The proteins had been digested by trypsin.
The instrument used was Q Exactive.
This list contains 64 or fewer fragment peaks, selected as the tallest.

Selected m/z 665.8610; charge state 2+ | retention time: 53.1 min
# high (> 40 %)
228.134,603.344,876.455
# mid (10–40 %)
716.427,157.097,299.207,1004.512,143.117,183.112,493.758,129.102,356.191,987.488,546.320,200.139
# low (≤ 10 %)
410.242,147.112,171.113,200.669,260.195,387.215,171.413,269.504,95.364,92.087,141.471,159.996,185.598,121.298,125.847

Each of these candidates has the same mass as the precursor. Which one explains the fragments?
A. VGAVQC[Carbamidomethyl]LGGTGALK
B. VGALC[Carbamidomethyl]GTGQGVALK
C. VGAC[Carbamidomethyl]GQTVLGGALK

Best fit: A

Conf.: 0.99
Marked peaks:
129.10,a2
143.12,AV-CO internal
147.11,y1
157.10,b2
171.11,AV internal
200.14,a3
228.13,b3
260.20,y2
356.19,GAVQ internal
493.76,y10-H2O++
546.32,y6
603.34,y7
716.43,y8
876.46,y9
987.49,y10-NH3
1004.51,y10